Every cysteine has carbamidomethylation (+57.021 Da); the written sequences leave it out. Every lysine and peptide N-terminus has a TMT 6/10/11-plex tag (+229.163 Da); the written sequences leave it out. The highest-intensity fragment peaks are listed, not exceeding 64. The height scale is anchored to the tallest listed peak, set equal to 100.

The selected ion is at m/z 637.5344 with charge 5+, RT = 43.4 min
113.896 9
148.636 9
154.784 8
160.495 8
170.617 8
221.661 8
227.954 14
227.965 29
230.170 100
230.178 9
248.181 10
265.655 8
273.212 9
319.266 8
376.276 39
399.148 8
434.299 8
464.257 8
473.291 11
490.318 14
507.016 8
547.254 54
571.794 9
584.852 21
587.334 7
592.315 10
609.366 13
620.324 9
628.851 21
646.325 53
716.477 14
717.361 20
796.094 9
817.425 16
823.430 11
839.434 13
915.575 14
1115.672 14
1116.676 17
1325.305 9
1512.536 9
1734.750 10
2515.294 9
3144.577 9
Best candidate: SDDVAEGSDNKEDKETATNNK
Probability correct: 0.90
Modifications: only the fixed ones; Formula: C120[13C]16H223N31[15N]4O51; Calculated monoisotopic mass: 3182.6350 Da; Error: +0.2 ppm; Share of listed intensity explained: 42%; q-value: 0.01; From protein: Protein nemuri (nur, Q8IP68); Position in protein: 75-95; Organism: Drosophila melanogaster; Neutral mass: 3182.636 Da
Ion assignments: 230.170: whole tag; 376.276: y1; 473.291: y2-NH3; 490.318: y2; 547.254: b3; 587.334: y3-NH3; 646.325: b4; 717.361: b5

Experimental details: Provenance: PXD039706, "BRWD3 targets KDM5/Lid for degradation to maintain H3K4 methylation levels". In terms of species, the sample is from Drosophila melanogaster. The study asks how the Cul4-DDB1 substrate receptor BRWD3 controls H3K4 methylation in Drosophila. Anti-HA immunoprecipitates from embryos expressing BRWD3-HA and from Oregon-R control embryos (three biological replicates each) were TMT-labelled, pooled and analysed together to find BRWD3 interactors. Recorded for this sample: material: embryos; time: 18-24 h after egg laying; extract: anti-HA immunoprecipitation; mixed conditions: BRWD3-HA IP and Oregon-R control IP, 3 replicates each. Digestion enzyme: trypsin. Fragmentation: HCD; instrument: Orbitrap Fusion.